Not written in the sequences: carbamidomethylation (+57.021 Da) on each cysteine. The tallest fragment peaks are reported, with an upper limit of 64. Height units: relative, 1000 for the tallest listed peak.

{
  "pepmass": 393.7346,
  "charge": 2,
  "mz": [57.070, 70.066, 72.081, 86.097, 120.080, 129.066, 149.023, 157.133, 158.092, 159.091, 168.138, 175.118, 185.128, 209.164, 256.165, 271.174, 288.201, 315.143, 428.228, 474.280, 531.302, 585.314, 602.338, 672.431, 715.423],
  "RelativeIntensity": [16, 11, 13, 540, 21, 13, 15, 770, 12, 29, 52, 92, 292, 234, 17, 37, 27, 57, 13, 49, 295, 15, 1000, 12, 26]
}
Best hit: ALAGWLR
Est. probability: 0.99
Bonds covered: 6 of 6
What each peak is: 86.097 is imm L/I, 129.066 is internal-AG, 157.133 is a2, 158.092 is y1-NH3, 159.091 is imm W, 175.118 is y1, 185.128 is b2, 256.165 is b3, 271.174 is y2-NH3, 288.201 is y2, 315.143 is internal-AGW, 428.228 is internal-LAGW, 474.280 is y3, 531.302 is y4, 585.314 is y5-NH3, 602.338 is y5, 715.423 is y6

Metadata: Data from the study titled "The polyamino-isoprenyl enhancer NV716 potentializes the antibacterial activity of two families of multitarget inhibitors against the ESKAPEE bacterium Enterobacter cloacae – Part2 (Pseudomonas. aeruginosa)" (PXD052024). The sample under study is from Pseudomonas aeruginosa BWHPSA046. Conditions of this sample: strain: PAO1; material: total cell lysate; extract: streptavidin enrichment of desthiobiotin-clicked proteins. For digestion, trypsin was used. Spectra from Q Exactive Plus. Fragment m/z values are singly charged equivalents where a charge could be assigned, and as recorded otherwise.